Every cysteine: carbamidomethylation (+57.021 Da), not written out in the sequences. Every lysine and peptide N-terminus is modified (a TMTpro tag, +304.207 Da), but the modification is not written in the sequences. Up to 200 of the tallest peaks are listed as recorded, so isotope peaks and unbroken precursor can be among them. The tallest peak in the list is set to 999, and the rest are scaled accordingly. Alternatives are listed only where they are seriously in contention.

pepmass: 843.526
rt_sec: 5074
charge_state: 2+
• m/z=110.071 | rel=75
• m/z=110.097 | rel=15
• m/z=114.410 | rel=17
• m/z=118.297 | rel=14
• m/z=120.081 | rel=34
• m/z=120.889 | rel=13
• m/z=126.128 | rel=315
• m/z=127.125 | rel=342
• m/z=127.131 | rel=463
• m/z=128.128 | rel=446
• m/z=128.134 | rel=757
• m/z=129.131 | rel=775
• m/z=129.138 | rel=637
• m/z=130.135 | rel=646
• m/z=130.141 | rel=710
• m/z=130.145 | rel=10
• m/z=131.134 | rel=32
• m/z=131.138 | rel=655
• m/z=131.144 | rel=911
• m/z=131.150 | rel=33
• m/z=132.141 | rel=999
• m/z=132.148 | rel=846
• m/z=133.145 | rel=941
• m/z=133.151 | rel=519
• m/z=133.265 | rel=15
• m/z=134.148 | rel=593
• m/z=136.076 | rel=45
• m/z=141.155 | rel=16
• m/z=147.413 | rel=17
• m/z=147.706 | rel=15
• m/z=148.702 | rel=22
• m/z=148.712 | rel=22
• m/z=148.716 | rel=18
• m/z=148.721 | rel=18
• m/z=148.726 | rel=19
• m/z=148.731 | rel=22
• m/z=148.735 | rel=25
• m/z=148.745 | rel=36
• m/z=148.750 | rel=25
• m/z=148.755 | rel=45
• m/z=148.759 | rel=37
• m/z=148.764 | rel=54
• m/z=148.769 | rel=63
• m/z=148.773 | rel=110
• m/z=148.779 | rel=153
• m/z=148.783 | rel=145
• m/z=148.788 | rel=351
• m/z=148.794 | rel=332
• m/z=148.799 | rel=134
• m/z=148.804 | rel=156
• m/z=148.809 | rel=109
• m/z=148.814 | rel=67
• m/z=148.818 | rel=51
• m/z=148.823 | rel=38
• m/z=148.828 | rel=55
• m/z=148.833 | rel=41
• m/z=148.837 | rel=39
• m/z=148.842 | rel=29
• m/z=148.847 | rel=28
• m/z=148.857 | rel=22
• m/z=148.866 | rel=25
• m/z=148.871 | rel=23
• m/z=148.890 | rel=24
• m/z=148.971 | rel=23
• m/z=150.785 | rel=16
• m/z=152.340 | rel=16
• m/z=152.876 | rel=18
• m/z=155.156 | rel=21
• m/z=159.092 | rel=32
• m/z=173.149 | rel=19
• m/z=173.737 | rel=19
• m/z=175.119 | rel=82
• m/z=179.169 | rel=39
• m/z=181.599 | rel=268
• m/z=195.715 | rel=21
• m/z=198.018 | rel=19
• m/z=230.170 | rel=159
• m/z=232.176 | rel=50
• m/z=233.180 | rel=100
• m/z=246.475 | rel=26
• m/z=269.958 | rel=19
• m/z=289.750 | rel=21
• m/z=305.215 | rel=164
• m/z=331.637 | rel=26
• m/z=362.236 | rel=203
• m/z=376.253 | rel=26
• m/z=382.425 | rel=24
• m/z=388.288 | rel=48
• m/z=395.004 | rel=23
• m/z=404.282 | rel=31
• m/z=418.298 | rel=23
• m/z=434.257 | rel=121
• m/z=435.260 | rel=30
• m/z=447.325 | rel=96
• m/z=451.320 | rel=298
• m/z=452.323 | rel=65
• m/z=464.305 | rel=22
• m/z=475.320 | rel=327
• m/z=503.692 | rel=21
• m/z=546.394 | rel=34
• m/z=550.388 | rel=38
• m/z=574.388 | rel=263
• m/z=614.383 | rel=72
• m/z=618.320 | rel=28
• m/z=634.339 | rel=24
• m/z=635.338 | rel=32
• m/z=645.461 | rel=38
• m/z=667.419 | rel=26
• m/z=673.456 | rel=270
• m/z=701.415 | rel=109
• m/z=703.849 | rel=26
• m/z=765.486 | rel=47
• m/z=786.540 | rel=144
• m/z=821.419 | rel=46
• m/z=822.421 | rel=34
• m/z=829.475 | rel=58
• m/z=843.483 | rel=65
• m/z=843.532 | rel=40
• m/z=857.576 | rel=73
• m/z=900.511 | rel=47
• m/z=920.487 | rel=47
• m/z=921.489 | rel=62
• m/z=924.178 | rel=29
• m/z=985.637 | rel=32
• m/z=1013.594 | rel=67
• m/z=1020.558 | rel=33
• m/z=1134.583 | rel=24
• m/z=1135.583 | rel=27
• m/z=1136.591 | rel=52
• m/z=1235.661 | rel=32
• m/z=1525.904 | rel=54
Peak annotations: 132.141 -> reporter ion, 133.145 -> reporter ion, 131.144 -> reporter ion, 132.148 -> reporter ion, 129.131 -> reporter ion, 128.134 -> reporter ion, 130.141 -> reporter ion, 131.138 -> reporter ion, 130.135 -> reporter ion, 129.138 -> reporter ion, 134.148 -> reporter ion, 133.151 -> reporter ion, 127.131 -> reporter ion, 128.128 -> reporter ion, 127.125 -> reporter ion, 475.320 -> b2, 126.128 -> reporter ion, 451.320 -> y1, 673.456 -> b4, 574.388 -> b3, 362.236 -> b1, 305.215 -> tag ion, 786.540 -> b5, 701.415 -> y3, 447.325 -> a2, 857.576 -> b6, 614.383 -> y2, 1013.594 -> y6, 452.323 -> y1 isotope, 829.475 -> y4, 900.511 -> y5, 136.076 -> Y immonium, 843.532 -> precursor^2+, 645.461 -> a4, 546.394 -> a3, 131.150 -> reporter ion, 985.637 -> b7, 131.134 -> reporter ion, 130.145 -> reporter ion
Candidate peptides:
* GIVVLAQSYK	99%
Modifications: only the fixed ones
Monoisotopic mass: 1685.0373 Da
Cleavages seen: 9 of 9
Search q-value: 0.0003
Protein: Aldo-keto reductase family 1, member C19 (Akr1c19, G3X9Y6)
Protein positions: 264-273
Measured neutral mass: 1685.037 Da

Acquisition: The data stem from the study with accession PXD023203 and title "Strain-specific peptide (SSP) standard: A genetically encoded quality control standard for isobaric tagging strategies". The sample comes from Mus musculus. The sample: material: liver; mixed channels: liver from 8 mouse strains (129S1/SvImJ, A/J, C57BL/6J, CAST/EiJ, NOD/ShiLtJ, NZO/HlLtJ, PWK/PhJ, WSB/EiJ). The peptides come from proteins digested with trypsin. Instrument: Orbitrap Eclipse, HCD.